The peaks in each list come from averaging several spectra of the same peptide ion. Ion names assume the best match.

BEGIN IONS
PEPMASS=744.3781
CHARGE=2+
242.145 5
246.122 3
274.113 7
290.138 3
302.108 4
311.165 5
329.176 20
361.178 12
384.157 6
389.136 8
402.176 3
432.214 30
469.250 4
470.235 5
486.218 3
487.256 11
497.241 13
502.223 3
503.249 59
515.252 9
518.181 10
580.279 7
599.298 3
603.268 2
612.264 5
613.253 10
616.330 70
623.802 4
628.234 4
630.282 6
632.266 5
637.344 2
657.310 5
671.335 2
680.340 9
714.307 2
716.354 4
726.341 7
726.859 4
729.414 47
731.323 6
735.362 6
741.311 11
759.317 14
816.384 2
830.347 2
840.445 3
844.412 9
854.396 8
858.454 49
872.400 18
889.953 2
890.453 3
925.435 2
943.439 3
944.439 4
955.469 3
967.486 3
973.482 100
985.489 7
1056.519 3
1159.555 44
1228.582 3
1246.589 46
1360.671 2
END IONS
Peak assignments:
* 290.138 = y2+ +DR
* 361.178 = y3+ +A
* 432.214 = y4+ +A
* 503.249 = y5+ +A
* 616.330 = y6+ +L
* 729.414 = y7+ +L
* 858.454 = y8+ +E
* 973.482 = y9+ +D
* 1159.555 = y10+ +W
* 580.279 = y10++
* 1246.589 = y11+ +S
* 623.802 = y11++
* 680.340 = y12++ +I
* 242.145 = b3+ +GAI
* 329.176 = b4+ +S
* 515.252 = b5+ +W
* 630.282 = b6+ +D
* 759.317 = b7+ +E
* 872.400 = b8+ +L
* 985.489 = b9+ +L
* 1056.519 = b10+ +A
* 486.218 = y5-NH3+
* 599.298 = y6-NH3+
* 840.445 = y8-H2O+
* 955.469 = y9-H2O+
* 1228.582 = y11-H2O+
* 671.335 = y12-H2O++
* 311.165 = b4-H2O+
* 497.241 = b5-H2O+
* 612.264 = b6-H2O+
* 741.311 = b7-H2O+
* 854.396 = b8-H2O+
* 967.486 = b9-H2O+
* 487.256 = a5+
* 731.323 = a7+
* 844.412 = a8+
* 735.362 = precursor-H2O++
* 246.122 = internal SW-CO
* 274.113 = internal SW
* 302.108 = internal WD
* 389.136 = internal SWD
* 502.223 = internal ISWD
* 518.181 = internal SWDE
Assignment: GAISWDELLAAADR (99%)
Modifications: none | Calculated monoisotopic mass: 1486.7416 Da | Intensity explained: 89% | Bonds covered: 11 of 13

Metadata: The origin of the sample is Zea mays. Fragmentation = CID.